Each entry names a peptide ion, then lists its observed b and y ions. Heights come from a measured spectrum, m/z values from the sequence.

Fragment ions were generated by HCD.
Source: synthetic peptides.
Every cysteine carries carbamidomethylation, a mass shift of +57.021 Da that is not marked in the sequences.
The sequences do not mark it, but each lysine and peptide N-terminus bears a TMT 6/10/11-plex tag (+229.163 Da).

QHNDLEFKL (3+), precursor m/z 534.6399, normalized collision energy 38
- 120.081 40 [immonium F]
- 132.102 10 [y1]
- 248.147 80 [b2^2+]
- 305.169 150 [b3^2+]
- 358.229 100 [b1]
- 362.682 1000 [b4^2+]
- 419.224 70 [b5^2+]
- 483.746 70 [b6^2+]
- 489.360 150 [y2]
- 495.288 130 [b2]
- 609.331 20 [b3]
- 636.428 200 [y3]
- 724.358 70 [b4]
- 765.471 140 [y4]
- 837.442 10 [b5]
- 878.555 30 [y5]
- 966.484 10 [b6]
- 993.582 20 [y6]

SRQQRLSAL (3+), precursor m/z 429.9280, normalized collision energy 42
- 132.102 1000 [y1]
- 203.139 261 [y2]
- 237.155 348 [b2^2+]
- 290.171 65 [y3]
- 301.185 283 [b3^2+]
- 317.202 217 [b1]
- 365.214 457 [b4^2+]
- 443.264 109 [b5^2+]
- 473.303 130 [b2]
- 499.806 65 [b6^2+]
- 543.323 43 [b7^2+]
- 559.356 65 [y5]
- 601.362 65 [b3]
- 687.415 87 [y6]
- 729.421 152 [b4]
- 815.473 109 [y7]

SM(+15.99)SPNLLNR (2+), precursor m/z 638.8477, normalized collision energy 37
- 175.119 1000 [y1]
- 289.162 143 [y2]
- 317.202 450 [b1]
- 363.716 22 [y6^2+]
- 402.246 121 [y3]
- 464.238 88 [b2]
- 515.330 88 [y4]
- 551.270 198 [b3]
- 629.373 44 [y5]
- 726.426 956 [y6]
- 762.365 374 [b5]
- 813.458 483 [y7]
- 875.449 176 [b6]
- 960.493 33 [y8]
- 988.534 66 [b7]
- 1102.576 33 [b8]

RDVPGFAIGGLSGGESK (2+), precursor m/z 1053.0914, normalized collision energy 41
- 376.276 350 [y1]
- 386.271 520 [b1]
- 463.308 420 [y2]
- 501.298 1000 [b2]
- 592.350 70 [y3]
- 600.367 120 [b3]
- 649.372 80 [y4]
- 697.419 20 [b4]
- 706.393 140 [y5]
- 754.441 80 [b5]
- 793.425 160 [y6]
- 901.509 80 [b6]
- 906.509 40 [y7]
- 963.531 70 [y8]
- 972.546 70 [b7]
- 1020.552 140 [y9]
- 1085.630 20 [b8]
- 1133.636 30 [y10]
- 1142.652 20 [b9]
- 1199.673 50 [b10]
- 1204.673 30 [y11]
- 1456.811 30 [b13]

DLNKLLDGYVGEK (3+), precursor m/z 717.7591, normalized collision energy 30
- 345.197 70 [b1]
- 376.276 110 [y1]
- 458.281 10 [b2]
- 465.295 60 [b4^2+]
- 505.318 20 [y2]
- 521.837 130 [b5^2+]
- 562.340 210 [y3]
- 578.379 200 [b6^2+]
- 635.892 1000 [b7^2+]
- 661.408 130 [y4]
- 664.403 100 [b8^2+]
- 745.935 200 [b9^2+]
- 790.477 30 [y10^2+]
- 795.469 190 [b10^2+]
- 823.980 20 [b11^2+]
- 824.472 60 [y5]
- 847.498 40 [y11^2+]
- 881.493 470 [y6]
- 888.501 70 [b12^2+]
- 904.040 80 [y12^2+]
- 996.520 120 [y7]
- 1109.604 50 [y8]
- 1270.777 20 [b7]

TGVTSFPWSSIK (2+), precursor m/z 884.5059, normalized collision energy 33
- 331.218 240 [b1]
- 376.276 810 [y1]
- 388.239 220 [b2]
- 473.782 40 [y6^2+]
- 487.308 500 [b3]
- 489.360 190 [y2]
- 547.316 20 [y7^2+]
- 576.392 240 [y3]
- 588.355 290 [b4]
- 663.424 260 [y4]
- 675.387 460 [b5]
- 822.456 730 [b6]
- 849.503 90 [y5]
- 919.509 40 [b7]
- 946.556 1000 [y6]
- 1093.624 140 [y7]
- 1105.588 60 [b8]
- 1180.656 120 [y8]
- 1192.620 60 [b9]
- 1279.652 60 [b10]
- 1281.704 180 [y9]
- 1380.772 20 [y10]
- 1392.736 70 [b11]
- 1437.794 70 [y11]

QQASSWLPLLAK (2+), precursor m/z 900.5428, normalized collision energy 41
- 358.229 760 [b1]
- 376.276 660 [y1]
- 447.313 580 [y2]
- 486.287 660 [b2]
- 557.324 430 [b3]
- 560.397 410 [y3]
- 644.357 470 [b4]
- 673.481 80 [y4]
- 731.389 730 [b5]
- 770.534 1000 [y5]
- 883.618 150 [y6]
- 917.468 550 [b6]
- 1030.552 380 [b7]
- 1069.697 30 [y7]
- 1127.605 20 [b8]
- 1156.729 20 [y8]
- 1240.689 40 [b9]
- 1243.761 20 [y9]
- 1314.798 10 [y10]
- 1353.773 20 [b10]
- 1442.857 10 [y11]

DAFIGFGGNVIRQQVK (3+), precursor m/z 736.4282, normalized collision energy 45
- 345.197 1000 [b1]
- 376.276 470 [y1]
- 416.234 690 [b2]
- 475.344 270 [y2]
- 563.303 940 [b3]
- 603.403 160 [y3]
- 676.387 280 [b4]
- 731.461 140 [y4]
- 733.408 460 [b5]
- 737.938 50 [y11^2+]
- 766.449 110 [y12^2+]
- 822.991 70 [y13^2+]
- 880.477 150 [b6]
- 937.498 50 [b7]
- 994.520 110 [b8]
- 1108.562 170 [b9]
- 1327.801 80 [y10]
- 1531.891 80 [y12]

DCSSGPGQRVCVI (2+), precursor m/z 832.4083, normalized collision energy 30
- 231.170 150 [y2]
- 345.197 1000 [b1]
- 505.228 210 [b2]
- 587.777 670 [b9^2+]
- 592.260 260 [b3]
- 637.311 240 [b10^2+]
- 679.292 330 [b4]
- 717.327 790 [b11^2+]
- 736.313 460 [b5]
- 766.861 950 [b12^2+]
- 890.388 130 [b7]
- 928.503 260 [y8]
- 985.525 380 [y9]
- 1018.446 180 [b8]
- 1072.557 220 [y10]
- 1159.589 210 [y11]
- 1319.620 620 [y12]

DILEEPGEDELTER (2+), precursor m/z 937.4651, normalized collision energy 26
- 175.119 300 [y1]
- 304.162 30 [y2]
- 345.197 450 [b1]
- 405.209 40 [y3]
- 458.281 380 [b2]
- 518.293 160 [y4]
- 571.365 340 [b3]
- 647.336 590 [y5]
- 700.408 490 [b4]
- 762.363 130 [y6]
- 829.450 1000 [b5]
- 891.405 10 [y7]
- 926.503 20 [b6]
- 948.427 40 [y8]
- 983.525 30 [b7]
- 1045.480 810 [y9]
- 1112.567 100 [b8]
- 1174.522 230 [y10]
- 1227.594 300 [b9]
- 1303.565 200 [y11]
- 1356.637 100 [b10]
- 1416.649 200 [y12]
- 1469.721 50 [b11]
- 1529.733 130 [y13]
- 1570.769 20 [b12]
- 1699.811 60 [b13]

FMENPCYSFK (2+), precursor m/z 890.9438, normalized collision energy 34
- 376.276 610 [y1]
- 377.239 700 [b1]
- 467.239 20 [y5^2+]
- 508.279 410 [b2]
- 515.765 40 [y6^2+]
- 523.344 380 [y2]
- 610.376 480 [y3]
- 637.322 810 [b3]
- 751.365 1000 [b4]
- 773.440 280 [y4]
- 848.417 70 [b5]
- 933.470 130 [y5]
- 1008.448 130 [b6]
- 1030.523 990 [y6]
- 1144.566 320 [y7]
- 1171.511 120 [b7]
- 1258.543 120 [b8]
- 1273.608 140 [y8]
- 1404.649 190 [y9]

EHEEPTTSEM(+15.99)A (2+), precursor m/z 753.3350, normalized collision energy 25
- 237.090 550 [y2]
- 359.213 40 [b1]
- 366.133 140 [y3]
- 453.165 200 [y4]
- 476.732 40 [b6^2+]
- 496.272 50 [b2]
- 527.256 40 [b7^2+]
- 554.213 130 [y5]
- 570.772 70 [b8^2+]
- 625.314 90 [b3]
- 635.293 590 [b9^2+]
- 708.811 1000 [b10^2+]
- 752.313 410 [y7]
- 754.357 760 [b4]
- 851.410 20 [b5]
- 881.356 30 [y8]
- 952.457 210 [b6]
- 1053.505 230 [b7]
- 1140.537 130 [b8]
- 1269.580 300 [b9]

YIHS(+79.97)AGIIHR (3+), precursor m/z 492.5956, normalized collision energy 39
- 156.593 10 [y2^2+]
- 175.119 750 [y1]
- 213.135 20 [y3^2+]
- 269.677 10 [y4^2+]
- 298.187 50 [y5^2+]
- 312.178 240 [y2]
- 322.192 220 [b3^2+]
- 393.234 930 [b1]
- 405.691 90 [b4^2+]
- 425.262 380 [y3]
- 469.720 50 [b6^2+]
- 506.318 1000 [b2]
- 538.346 130 [y4]
- 595.367 530 [y5]
- 643.377 60 [b3]
- 666.405 170 [y6]

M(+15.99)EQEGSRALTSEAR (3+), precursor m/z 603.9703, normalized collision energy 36
- 175.119 250 [y1]
- 246.156 1000 [y2]
- 375.199 20 [y3]
- 377.206 20 [b1]
- 452.254 20 [y8^2+]
- 462.231 50 [y4]
- 495.770 10 [y9^2+]
- 524.281 400 [y10^2+]
- 532.256 30 [b7^2+]
- 563.278 160 [y5]
- 588.802 10 [y11^2+]
- 624.316 10 [b9^2+]
- 634.307 30 [b3]
- 652.831 100 [y12^2+]
- 674.840 10 [b10^2+]
- 676.362 80 [y6]
- 717.353 90 [y13^2+]
- 718.356 40 [b11^2+]
- 747.400 120 [y7]
- 763.349 40 [b4]
- 782.877 180 [b12^2+]
- 818.396 40 [b13^2+]
- 820.371 10 [b5]